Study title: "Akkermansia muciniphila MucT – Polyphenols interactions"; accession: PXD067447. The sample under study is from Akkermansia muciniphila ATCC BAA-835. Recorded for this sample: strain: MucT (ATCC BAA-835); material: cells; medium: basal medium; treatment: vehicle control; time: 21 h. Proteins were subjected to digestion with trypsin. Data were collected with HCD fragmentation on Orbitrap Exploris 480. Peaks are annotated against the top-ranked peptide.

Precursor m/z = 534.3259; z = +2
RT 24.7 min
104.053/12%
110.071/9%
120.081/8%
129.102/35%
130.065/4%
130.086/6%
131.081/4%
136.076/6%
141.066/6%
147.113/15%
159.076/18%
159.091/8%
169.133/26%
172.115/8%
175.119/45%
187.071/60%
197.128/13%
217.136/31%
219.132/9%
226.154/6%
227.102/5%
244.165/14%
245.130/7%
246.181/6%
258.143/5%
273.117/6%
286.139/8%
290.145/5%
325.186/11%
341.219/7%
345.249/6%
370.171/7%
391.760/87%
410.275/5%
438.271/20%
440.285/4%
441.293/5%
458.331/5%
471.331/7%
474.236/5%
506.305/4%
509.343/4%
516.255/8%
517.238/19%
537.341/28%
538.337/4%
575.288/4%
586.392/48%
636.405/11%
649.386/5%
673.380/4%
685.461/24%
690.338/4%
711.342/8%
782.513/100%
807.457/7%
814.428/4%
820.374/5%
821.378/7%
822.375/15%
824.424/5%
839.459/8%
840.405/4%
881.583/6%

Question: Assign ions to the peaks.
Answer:
y1 +K 147.113
y2 +V 246.181
y3 +V 345.249
y4 +I 458.331
y6 +GA 586.392
y7 +V 685.461
y8 +P 782.513
y8^2 391.760
y9 +V 881.583
y9^2 441.293
b2 +GE 187.071
b3 +V 286.139
y1-18 129.102
y1-17 130.086
a2 159.076
a3 258.143
internal VP-28 169.133
internal VP 197.128
internal PVGA 325.186
internal VGAI 341.219
internal PVGAI 438.271
internal PVGAIV 537.341

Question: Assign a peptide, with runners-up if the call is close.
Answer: GEVPVGAIVVK 0.99

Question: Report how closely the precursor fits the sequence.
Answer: The m/z calculates to 534.3266, so the error is -1.3 ppm.